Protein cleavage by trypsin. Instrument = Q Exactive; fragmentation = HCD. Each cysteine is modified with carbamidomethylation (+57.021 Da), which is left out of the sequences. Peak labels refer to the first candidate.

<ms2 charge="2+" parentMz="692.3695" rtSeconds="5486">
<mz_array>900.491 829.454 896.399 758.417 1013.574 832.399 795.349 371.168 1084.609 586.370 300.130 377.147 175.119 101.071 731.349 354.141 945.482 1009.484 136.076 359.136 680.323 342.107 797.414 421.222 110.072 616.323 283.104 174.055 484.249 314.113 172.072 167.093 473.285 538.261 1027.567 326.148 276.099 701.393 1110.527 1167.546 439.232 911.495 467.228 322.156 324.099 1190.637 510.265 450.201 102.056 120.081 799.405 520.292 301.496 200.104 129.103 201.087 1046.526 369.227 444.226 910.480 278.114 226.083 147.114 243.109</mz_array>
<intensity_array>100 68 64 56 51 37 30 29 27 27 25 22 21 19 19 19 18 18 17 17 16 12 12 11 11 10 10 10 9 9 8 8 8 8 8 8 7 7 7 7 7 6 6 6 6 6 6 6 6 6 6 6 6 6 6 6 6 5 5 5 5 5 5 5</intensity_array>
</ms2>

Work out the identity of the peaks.
y1 175.119, y5 473.285, y6 586.370, y7 701.393, y8 758.417, y9 829.454, y10 900.491, y11 1013.574, y12 1084.609, b2 172.072, b3 300.130, b4 371.168, b5 484.249, b3-17 283.104, b4-17 354.141, b5-17 467.228, b6-17 538.261, QA internal 200.104, NQ internal 243.109, imm(Q) 101.071

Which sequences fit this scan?
GNQALAAGDIGAAVR
Chance of being right: 99%

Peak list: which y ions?
y1, y5, y6, y7, y8, y9, y10, y11 and y12.